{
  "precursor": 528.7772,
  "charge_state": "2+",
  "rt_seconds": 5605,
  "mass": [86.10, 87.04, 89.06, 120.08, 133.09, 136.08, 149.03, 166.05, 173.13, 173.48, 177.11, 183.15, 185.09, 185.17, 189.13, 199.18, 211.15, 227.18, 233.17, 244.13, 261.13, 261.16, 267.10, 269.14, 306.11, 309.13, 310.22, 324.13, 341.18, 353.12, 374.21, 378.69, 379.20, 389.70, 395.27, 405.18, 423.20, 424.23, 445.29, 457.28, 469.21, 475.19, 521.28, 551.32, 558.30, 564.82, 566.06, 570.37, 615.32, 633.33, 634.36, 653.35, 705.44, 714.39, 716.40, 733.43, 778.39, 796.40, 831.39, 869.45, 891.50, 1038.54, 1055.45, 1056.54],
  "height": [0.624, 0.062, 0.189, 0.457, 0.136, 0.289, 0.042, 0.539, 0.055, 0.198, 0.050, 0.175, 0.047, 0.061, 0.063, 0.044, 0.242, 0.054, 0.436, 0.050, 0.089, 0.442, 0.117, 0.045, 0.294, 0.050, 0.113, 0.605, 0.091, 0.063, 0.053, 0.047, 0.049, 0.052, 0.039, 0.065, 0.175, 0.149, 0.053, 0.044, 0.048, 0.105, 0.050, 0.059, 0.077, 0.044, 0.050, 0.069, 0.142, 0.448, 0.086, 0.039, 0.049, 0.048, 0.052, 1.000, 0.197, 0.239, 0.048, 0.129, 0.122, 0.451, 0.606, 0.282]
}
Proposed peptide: FLYPLVGTM[Oxidation]
Confidence: likely
Runners-up: FIYPLVGTM[Oxidation] [unlikely]
Measured neutral mass: 1055.540 Da
Annotated peaks for the first candidate: imm L/I (86.10), imm F (120.08), imm Y (136.08), y1 (166.05), int(PL-CO) (183.15), int(PL) (211.15), a2 (233.17), int(YP) (261.13), b2 (261.16), y2 (267.10), y3-H2O (306.11), int(PLV) (310.22), y3 (324.13), int(LYP) (374.21), y4-H2O (405.18), y4 (423.20), b3 (424.23), b4 (521.28), y6-H2O (615.32), y6 (633.33), b5 (634.36), a6 (705.44), b6 (733.43), y7-H2O (778.39), y7 (796.40), b8 (891.50)

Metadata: This one is from Homo sapiens. Sample details: run type: fraction series; strain: SK-N-MC expressing HLA-A*02:01; material: cells; health: Ewing sarcoma; treatment: untreated; extract: HLA class I peptides (bb7.2 immunoprecipitation); fraction: 7. The analysis was done without digesting the sample with a protease. The peptides were measured on Orbitrap Fusion.